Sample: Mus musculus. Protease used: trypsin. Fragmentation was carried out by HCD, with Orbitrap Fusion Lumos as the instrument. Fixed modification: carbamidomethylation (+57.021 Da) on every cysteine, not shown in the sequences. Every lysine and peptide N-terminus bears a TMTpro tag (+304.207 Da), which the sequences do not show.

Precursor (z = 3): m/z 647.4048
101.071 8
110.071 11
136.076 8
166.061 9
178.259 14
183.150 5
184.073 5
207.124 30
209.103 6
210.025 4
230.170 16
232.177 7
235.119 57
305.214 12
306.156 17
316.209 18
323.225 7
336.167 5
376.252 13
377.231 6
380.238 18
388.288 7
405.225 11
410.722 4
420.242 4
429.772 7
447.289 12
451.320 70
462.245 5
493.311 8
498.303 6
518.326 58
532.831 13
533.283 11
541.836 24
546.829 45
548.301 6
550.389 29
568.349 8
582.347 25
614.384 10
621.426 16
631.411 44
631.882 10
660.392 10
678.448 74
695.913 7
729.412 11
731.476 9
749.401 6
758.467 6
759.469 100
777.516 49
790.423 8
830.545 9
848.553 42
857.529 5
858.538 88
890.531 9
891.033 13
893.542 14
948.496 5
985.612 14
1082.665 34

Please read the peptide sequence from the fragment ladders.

For the precursor at m/z 647.4048 in charge state 3+, the neutral mass is 1939.193 Da.

Here is the y series, read from the C-terminus and starting from water plus a proton (19.018):
y1 451.320: +432.302 = K(+304.21)
y2 550.389: +99.069 = V
y3 621.426: +71.037 = A
y4 678.448: +57.022 = G
y5 777.516: +99.068 = V
y6 848.553: +71.037 = A
y7 985.612: +137.059 = H
y8 1082.665: +97.053 = P
Step from the last y ion to MH+: 857.53 = a gap of unknown composition

The b-ion series, read from the N-terminus, with a start of 1.007 (one proton):
b1 376.252: +375.245 = A with the terminal +304.21
b2 447.289: +71.037 = A
b3 518.326: +71.037 = A
b4 631.411: +113.085 = L/I
b5 759.469: +128.058 = Q
b6 858.538: +99.069 = V

Matched to AAALQVPHAVGAVK, 1939.186 Da calc. Caveat: nothing in these steps tells L from I.

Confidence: high
Assigned peaks: imm Q at 101.071, imm H at 110.071, internal PH-CO at 207.124, internal HA at 209.103, internal PH at 235.119, intact tag at 305.214, internal PHA at 306.156, b1 at 376.252, internal VPHA at 405.225, b2 at 447.289, y1 at 451.320, internal QVPH at 462.245, y7^2 at 493.311, b3 at 518.326, internal PHAVGA at 533.283, y8^2 at 541.836, b8^2 at 546.829, y2 at 550.389, b9^2 at 582.347, y3 at 621.426, b4 at 631.411, b10^2 at 631.882, b11^2 at 660.392, y4 at 678.448, b12^2 at 695.913, a5 at 731.476, b5 at 759.469, y5 at 777.516, a6 at 830.545, y6 at 848.553, b6 at 858.538, y7 at 985.612, y8 at 1082.665